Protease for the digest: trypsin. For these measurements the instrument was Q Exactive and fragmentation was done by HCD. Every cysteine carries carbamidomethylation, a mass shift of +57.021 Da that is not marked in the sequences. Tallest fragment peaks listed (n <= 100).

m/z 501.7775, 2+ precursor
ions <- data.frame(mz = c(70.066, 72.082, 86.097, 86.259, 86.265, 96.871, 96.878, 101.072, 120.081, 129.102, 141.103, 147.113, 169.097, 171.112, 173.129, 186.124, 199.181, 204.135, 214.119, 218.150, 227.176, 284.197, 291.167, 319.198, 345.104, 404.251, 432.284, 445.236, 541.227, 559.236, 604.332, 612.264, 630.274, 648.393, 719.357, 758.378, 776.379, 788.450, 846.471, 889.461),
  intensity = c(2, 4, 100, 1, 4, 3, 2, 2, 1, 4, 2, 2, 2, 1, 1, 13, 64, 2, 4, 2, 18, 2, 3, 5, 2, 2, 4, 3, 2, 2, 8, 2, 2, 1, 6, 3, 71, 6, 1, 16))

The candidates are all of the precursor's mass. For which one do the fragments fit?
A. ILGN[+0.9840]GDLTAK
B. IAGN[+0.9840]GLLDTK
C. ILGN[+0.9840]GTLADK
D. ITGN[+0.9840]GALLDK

Select A (ILGN[+0.9840]GDLTAK). b and y ions that find a matching peak: 11 for A, 3 for B, 8 for C and 3 for D.

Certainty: confident, 99%
Identified fragments: 86.097 [L/I immonium], 129.102 [y1-H2O], 147.113 [y1], 171.112 [internal-LG], 199.181 [a2], 218.150 [y2], 227.176 [b2], 284.197 [b3], 319.198 [y3], 345.104 [internal-GN[+0.9840]GD], 432.284 [y4], 445.236 [y9++], 604.332 [y6], 719.357 [y7], 776.379 [y8], 889.461 [y9]